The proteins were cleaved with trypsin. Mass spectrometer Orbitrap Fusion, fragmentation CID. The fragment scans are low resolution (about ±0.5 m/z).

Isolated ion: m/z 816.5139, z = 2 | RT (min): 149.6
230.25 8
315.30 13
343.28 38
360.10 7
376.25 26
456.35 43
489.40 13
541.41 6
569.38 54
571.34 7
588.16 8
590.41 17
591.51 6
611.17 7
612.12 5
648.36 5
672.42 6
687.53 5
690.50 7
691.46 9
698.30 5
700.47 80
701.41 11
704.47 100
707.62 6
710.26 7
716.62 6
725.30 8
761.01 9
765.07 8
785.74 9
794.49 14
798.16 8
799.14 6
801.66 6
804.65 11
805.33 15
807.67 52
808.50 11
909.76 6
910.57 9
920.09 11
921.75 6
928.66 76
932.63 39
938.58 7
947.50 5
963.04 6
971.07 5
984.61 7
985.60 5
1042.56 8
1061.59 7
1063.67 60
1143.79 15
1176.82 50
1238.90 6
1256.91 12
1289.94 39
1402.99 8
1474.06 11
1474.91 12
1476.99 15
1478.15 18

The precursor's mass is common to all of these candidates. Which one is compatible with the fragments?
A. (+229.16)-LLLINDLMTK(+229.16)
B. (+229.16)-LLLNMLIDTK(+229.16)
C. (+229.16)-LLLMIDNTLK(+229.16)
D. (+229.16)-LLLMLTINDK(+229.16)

C, sequence (+229.16)-LLLMIDNTLK(+229.16). Matches (b and y ions) = 8 for A, 8 for B, 16 for C and 10 for D.

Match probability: 99%
Assigned peaks:
* 315.30 = a(1)
* 343.28 = b(1)
* 376.25 = y(1)
* 456.35 = b(2)
* 489.40 = y(2)
* 541.41 = a(3)
* 569.38 = b(3)
* 590.41 = y(3)
* 591.51 = y(3) isotope
* 672.42 = a(4)
* 687.53 = y(4)-NH3
* 700.47 = b(4)
* 701.41 = b(4) isotope
* 704.47 = y(4)
* 807.67 = parent-H2O(2+)
* 910.57 = b(6)-H2O
* 928.66 = b(6)
* 932.63 = y(6)
* 1042.56 = b(7)
* 1063.67 = y(7)
* 1143.79 = b(8)
* 1176.82 = y(8)
* 1238.90 = b(9)-H2O
* 1256.91 = b(9)
* 1289.94 = y(9)